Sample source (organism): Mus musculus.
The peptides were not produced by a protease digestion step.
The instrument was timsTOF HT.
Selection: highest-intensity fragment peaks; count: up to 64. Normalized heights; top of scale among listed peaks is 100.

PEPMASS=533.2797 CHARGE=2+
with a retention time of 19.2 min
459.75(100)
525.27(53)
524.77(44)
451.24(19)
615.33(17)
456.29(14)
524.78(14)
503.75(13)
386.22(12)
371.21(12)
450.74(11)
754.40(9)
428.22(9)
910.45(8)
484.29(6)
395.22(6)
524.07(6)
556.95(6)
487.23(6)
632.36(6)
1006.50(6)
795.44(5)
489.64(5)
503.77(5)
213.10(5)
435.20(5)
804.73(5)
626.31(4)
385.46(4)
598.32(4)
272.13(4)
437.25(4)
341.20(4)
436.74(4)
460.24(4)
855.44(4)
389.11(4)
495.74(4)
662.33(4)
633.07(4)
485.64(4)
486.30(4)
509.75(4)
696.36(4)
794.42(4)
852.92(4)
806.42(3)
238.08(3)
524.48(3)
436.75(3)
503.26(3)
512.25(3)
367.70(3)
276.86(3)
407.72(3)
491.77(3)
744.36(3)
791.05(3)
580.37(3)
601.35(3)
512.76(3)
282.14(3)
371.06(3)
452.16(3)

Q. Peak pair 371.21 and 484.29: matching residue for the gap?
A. With a residue mass of 113.08, leucine or isoleucine (L/I) matches the gap of 113.08.

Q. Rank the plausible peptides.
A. RDVIMREF
Reliability: 99%

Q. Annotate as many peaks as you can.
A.
- b2, 272.13
- b3, 371.21
- b6++, 386.22
- b7++, 450.74
- a4, 456.29
- b4, 484.29
- p-NH3++, 524.77
- p-NH3++ 13C, 525.27
- b5, 615.33
- b6-NH3, 754.40
- y6, 794.42

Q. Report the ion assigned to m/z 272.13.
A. m/z 272.13 = b2; the first 2 residues (RD), charge 1+.